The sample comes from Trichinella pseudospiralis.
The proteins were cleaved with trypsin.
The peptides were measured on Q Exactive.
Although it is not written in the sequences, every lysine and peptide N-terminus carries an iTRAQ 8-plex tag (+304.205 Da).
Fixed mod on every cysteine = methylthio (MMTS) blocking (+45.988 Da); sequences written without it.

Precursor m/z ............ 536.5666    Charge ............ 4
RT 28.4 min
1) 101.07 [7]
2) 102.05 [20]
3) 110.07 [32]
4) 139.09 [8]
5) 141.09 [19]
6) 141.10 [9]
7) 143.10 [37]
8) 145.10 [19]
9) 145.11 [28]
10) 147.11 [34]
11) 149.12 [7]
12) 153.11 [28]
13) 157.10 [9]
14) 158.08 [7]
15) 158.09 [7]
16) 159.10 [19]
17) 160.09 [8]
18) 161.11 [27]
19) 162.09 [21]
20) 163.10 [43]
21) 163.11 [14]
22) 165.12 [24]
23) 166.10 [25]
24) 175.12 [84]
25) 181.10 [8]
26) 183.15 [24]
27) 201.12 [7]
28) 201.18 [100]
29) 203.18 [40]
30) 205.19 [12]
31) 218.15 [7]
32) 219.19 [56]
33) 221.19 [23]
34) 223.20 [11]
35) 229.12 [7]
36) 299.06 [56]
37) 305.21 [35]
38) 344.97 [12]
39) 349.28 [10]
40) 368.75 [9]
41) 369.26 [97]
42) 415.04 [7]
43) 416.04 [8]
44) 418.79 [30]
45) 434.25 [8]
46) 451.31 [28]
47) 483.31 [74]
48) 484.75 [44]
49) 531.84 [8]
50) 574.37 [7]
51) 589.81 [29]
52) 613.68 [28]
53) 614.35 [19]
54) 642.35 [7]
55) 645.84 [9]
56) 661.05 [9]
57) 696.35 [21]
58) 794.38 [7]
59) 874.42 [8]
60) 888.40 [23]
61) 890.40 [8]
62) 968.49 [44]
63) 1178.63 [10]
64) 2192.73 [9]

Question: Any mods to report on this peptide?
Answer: Modifications to report: none.

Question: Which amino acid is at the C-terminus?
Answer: It is arginine (R).

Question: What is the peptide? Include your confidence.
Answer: KVEPLPCKDR - secure, 99%

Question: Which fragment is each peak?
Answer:
- b1++, 369.26
- y1, 175.12
- b3++, 483.31
- y5++, 484.75
- y5, 968.49
- whole tag, 305.21
- b2++, 418.79
- y7++, 589.81
- Imm-E, 102.05
- y7, 1178.63
- b4++, 531.84
- int(PCKD), 794.38
- y1-NH3, 158.09

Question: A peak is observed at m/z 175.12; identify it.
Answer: At m/z 175.12 the ion is y1, which denotes the last residue (R), charge 1+.

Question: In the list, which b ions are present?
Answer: b1, b2, b3 and b4.